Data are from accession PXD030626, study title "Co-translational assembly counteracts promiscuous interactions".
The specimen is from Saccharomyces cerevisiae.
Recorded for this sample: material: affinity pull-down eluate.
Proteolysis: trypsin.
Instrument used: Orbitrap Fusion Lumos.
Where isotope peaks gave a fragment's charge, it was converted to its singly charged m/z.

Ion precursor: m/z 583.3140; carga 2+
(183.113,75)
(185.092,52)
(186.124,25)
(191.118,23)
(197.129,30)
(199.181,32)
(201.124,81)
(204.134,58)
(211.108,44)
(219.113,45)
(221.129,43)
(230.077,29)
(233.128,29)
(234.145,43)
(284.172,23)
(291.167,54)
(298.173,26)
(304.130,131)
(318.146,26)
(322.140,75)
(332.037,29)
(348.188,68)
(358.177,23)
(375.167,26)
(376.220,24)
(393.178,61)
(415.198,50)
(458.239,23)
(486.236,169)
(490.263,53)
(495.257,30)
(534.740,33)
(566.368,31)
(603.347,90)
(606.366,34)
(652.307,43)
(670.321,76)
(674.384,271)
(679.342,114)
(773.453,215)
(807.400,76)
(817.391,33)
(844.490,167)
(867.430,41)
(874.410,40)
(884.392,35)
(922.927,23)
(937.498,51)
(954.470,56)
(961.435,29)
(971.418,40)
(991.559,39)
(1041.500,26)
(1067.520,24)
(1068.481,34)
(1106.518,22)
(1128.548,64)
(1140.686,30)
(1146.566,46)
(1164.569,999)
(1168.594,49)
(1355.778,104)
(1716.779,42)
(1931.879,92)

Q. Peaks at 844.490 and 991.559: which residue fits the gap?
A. Between the peaks lies a gap of 147.069, matching phenylalanine (F), for which the residue mass is 147.068.

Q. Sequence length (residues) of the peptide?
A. 12 residues in total.

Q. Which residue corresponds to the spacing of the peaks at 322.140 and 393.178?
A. The step is 71.038; alanine (A) has residue mass 71.037 and matches it.

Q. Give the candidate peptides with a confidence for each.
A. SSFAVALNAASK
Confidence in the match: confident

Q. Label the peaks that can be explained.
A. 234.145 y2, 304.130 b3-H2O, 322.140 b3, 375.167 b4-H2O, 376.220 y4, 393.178 b4, 490.263 y5, 603.347 y6, 674.384 y7, 773.453 y8, 844.490 y9, 991.559 y10

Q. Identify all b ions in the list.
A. b3 and b4.

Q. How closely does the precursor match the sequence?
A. The calculated m/z is 583.3142, so the error is -0.4 ppm.